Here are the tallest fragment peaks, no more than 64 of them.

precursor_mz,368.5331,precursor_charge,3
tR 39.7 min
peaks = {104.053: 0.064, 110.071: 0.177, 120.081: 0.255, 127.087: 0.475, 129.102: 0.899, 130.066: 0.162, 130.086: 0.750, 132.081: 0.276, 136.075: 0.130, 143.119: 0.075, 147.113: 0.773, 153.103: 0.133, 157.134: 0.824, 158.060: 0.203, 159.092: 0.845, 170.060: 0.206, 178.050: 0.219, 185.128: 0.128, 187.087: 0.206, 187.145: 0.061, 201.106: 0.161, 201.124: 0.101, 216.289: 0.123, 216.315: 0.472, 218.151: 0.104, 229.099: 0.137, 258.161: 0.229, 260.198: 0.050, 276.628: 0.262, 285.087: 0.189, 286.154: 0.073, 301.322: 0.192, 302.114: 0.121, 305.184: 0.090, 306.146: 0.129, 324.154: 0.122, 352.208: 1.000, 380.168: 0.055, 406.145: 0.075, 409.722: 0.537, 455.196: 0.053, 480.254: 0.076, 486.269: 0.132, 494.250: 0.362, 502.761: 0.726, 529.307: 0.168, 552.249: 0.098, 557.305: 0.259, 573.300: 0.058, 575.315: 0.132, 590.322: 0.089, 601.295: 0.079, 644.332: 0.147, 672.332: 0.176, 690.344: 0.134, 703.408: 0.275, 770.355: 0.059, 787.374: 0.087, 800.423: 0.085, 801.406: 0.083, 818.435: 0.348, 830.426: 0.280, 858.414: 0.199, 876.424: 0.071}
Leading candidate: VWDIRESAK - very high, 99%
Modifications: none; Chemical formula: C49H78N14O15; Intensity explained: 50%; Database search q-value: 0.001; Precursor neutral mass: 1102.577 Da
Ions assigned:
129.102 y1-H2O
130.086 y1-NH3
147.113 y1
159.092 W immonium
201.124 y2-NH3
218.151 y2
258.161 a2
286.154 b2
302.114 internal WD
305.184 y3
352.208 y6++
409.722 y7++
486.269 internal IRES
494.250 y8-NH3++
502.761 y8++
573.300 y5-NH3
590.322 y5
703.408 y6
800.423 y7-H2O
801.406 y7-NH3
818.435 y7

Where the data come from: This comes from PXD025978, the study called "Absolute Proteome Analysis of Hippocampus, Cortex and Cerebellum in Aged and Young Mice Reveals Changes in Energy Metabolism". The biological material was derived from Mus musculus. Sample conditions: strain: C57BL/10J; extract: SDS lysate, MED FASP LysC and trypsin digest. Enzyme used for proteolysis: trypsin. Spectra were recorded on Q Exactive HF using HCD fragmentation.